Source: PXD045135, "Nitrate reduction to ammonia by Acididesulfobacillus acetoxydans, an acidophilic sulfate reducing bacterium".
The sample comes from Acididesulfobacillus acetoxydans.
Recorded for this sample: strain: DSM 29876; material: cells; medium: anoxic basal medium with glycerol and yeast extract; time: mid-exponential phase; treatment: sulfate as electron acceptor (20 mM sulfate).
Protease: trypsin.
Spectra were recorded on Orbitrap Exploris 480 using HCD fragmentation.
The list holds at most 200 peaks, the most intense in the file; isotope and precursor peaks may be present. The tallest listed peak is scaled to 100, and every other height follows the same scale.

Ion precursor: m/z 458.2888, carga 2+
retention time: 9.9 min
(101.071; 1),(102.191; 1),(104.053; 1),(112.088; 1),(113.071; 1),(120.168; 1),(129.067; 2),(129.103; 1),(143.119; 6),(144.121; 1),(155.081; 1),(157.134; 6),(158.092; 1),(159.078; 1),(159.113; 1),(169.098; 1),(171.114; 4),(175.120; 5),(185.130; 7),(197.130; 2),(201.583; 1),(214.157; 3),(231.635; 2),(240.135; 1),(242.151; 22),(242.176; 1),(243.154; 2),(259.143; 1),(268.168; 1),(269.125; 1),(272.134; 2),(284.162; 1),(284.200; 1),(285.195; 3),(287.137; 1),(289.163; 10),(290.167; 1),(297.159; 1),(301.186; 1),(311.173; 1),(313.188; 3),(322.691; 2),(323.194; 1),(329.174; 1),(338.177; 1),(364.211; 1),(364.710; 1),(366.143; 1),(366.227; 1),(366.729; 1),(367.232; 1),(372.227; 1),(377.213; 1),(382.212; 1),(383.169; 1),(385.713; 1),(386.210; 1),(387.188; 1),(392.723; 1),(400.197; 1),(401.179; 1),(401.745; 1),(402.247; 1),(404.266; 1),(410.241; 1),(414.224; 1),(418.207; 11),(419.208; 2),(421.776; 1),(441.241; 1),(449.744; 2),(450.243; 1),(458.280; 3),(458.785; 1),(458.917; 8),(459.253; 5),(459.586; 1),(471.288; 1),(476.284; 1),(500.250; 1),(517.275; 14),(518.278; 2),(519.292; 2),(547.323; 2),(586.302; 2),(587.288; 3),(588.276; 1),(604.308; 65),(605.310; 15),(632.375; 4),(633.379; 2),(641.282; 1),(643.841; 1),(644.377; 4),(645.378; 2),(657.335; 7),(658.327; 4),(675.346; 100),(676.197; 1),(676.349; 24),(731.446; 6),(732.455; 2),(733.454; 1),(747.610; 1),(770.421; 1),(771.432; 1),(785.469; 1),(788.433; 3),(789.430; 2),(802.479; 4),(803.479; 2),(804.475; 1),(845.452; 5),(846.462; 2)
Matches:
#1 IAVLDRTK, fairly high, 90%
Modifications: none
Chemical formula: C40H74N12O12
Theoretical neutral mass: 914.5549 Da
Precursor mass error: +8.9 ppm
Matched intensity: 10%
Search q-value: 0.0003
Order not fixed by the main ion series: R6-K8
Peak assignments: 185.130 [b2], 157.134 [a2], 731.446 [y6], 802.479 [y7], 632.375 [y5], 732.455 [y6 isotope], 803.479 [y7 isotope], 633.379 [y5 isotope], 519.292 [y4], 366.227 [y6++], 366.729 [y6++ isotope], 401.745 [y7++], 129.103 [y1-H2O], 404.266 [y3], 367.232 [y6++ 2nd isotope], 733.454 [y6 2nd isotope], 112.088 [R-NH3 immonium], 284.200 [b3]
Likely also present: AGIASVENR, 2+, precursor 458.75. Ions: 129.067 [b2], 175.120 [y1], 242.151 [b3], 289.163 [y2], 313.188 [b4], 418.207 [y3], 517.275 [y4], 604.308 [y5], 675.346 [y6], 788.433 [y7], 845.452 [y8]